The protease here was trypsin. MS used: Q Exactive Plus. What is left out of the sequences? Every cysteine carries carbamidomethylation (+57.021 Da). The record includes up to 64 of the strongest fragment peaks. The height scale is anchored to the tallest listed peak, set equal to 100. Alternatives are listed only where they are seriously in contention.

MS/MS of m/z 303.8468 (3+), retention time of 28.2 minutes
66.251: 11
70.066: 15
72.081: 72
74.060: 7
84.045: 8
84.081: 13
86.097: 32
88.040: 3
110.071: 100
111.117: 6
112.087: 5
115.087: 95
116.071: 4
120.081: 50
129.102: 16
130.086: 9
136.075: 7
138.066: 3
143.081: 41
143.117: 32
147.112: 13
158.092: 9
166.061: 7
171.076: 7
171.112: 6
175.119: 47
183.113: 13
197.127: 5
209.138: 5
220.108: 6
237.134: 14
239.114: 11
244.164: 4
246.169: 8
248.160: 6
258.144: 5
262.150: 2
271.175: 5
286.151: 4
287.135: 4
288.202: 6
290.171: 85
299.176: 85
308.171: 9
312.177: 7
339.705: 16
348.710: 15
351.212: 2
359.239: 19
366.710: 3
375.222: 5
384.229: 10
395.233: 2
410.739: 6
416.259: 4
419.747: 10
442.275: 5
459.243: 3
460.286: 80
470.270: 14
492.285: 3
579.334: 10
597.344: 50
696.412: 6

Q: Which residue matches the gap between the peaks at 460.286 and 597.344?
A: gap=137.058; residue=histidine (H); residue mass=137.059

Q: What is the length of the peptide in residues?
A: The peptide is 9 residues long.

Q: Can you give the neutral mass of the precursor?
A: The calculation (m/z − 1.00728) × 3 returns 908.519 Da.

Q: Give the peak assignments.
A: 175.119: y1, 288.202: y2, 359.239: y3, 460.286: y4, 597.344: y5, 299.176: y5++, 696.412: y6, 348.710: y6++, 384.229: y7++, 419.747: y8++, 143.081: b2, 158.092: y1-NH3, 271.175: y2-NH3, 442.275: y4-H2O, 579.334: y5-H2O, 290.171: y5-H2O++, 339.705: y6-H2O++, 375.222: y7-H2O++, 410.739: y8-H2O++, 115.087: a2, 143.117: int AV-CO, 171.112: int AV, 209.138: int VH-CO, 237.134: int VH, 239.114: int HT, 308.171: int AVH, 72.081: immonium V, 74.060: immonium T, 86.097: immonium L/I, 110.071: immonium H, 112.087: immonium R-NH3

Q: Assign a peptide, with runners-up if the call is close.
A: AAAVHTAIR (prob. 99%)

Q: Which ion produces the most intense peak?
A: The peak at m/z 110.071 belongs to immonium H, i.e. the immonium ion of histidine.

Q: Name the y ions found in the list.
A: y1, y2, y3, y4, y5, y6, y7 and y8.